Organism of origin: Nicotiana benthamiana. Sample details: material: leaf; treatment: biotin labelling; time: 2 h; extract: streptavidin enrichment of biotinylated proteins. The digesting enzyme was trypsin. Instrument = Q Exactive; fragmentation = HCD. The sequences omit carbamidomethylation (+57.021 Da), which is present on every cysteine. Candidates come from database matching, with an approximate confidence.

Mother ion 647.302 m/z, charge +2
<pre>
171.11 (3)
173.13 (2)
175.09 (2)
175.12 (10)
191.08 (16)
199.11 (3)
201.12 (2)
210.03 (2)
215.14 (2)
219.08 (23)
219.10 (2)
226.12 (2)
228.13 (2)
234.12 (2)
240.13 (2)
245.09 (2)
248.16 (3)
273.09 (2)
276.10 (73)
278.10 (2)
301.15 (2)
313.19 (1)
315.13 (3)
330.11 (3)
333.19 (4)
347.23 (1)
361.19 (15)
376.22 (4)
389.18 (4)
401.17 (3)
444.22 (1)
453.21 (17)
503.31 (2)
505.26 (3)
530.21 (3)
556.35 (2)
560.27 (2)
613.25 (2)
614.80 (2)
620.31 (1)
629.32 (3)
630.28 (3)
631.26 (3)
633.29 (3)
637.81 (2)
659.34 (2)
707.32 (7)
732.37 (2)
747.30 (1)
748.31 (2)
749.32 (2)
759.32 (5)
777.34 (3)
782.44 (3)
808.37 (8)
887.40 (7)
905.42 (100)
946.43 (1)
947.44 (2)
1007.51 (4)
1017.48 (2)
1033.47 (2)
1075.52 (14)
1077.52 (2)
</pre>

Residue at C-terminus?
Lysine [K].

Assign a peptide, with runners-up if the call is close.
SMGLPTSDETQK
Est. probability: 99%

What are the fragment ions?
| m/z | ion |
|---|---|
| 171.11 | internal-GL |
| 191.08 | a2 |
| 199.11 | internal-PT |
| 219.08 | b2 |
| 276.10 | b3 |
| 361.19 | a4 |
| 376.22 | y3 |
| 389.18 | b4 |
| 401.17 | internal-PTSD |
| 453.21 | y8++ |
| 505.26 | y4 |
| 530.21 | internal-PTSDE |
| 631.26 | internal-PTSDET |
| 707.32 | y6 |
| 808.37 | y7 |
| 887.40 | y8-H2O |
| 905.42 | y8 |
| 1075.52 | y10 |

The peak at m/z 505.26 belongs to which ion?
At m/z 505.26 the ion is y4, which denotes the last 4 residues (ETQK), charge 1+.

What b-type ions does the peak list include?
b2, b3 and b4.

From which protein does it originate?
Protein BOBBER 1-like (LOC104210799, A0A1U7V755, Nicotiana sylvestris), residues 268 to 279 (shared; other genes: 1).